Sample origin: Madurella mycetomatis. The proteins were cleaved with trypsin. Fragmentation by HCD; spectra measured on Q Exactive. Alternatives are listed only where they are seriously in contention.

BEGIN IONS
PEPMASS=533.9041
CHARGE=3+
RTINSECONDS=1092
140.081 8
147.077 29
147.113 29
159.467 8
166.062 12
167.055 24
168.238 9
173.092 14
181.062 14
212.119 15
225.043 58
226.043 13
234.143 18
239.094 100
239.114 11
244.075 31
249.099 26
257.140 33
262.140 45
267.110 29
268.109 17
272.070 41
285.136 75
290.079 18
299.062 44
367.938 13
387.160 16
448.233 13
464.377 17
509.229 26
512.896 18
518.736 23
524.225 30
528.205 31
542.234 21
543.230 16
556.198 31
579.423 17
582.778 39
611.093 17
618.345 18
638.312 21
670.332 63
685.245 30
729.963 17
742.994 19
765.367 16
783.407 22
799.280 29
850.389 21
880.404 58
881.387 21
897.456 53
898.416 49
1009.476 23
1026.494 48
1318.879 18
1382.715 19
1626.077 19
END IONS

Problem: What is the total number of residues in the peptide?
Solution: Number of residues: 12.

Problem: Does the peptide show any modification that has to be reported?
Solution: Yes. Mods: carbamidomethylation on C2.

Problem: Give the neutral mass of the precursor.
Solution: 1598.690 Da; that is (m/z − 1.00728) times 3.

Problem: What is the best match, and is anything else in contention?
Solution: EC[Carbamidomethyl]FHENLHRDDK
Match confidence: confident

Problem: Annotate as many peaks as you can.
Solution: y(1) at 147.113; y(2) at 262.140; b(2)-H2O at 272.070; b(2) at 290.079; RDD internal at 387.160; HRDD internal at 524.225; b(4)-H2O at 556.198; y(5) at 670.332; b(5)-H2O at 685.245; y(6) at 783.407; b(6)-H2O at 799.280; y(7) at 897.456; y(8)-NH3 at 1009.476; y(8) at 1026.494

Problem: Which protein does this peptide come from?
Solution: Endosomal protein P24B (MMYC01_203002, A0A175W7J0), residues 33 to 44.

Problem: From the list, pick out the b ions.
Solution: b2.

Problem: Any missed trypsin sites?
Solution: Yes: after R9 (1 in all).

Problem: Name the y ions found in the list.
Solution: y1, y2, y5, y6, y7 and y8.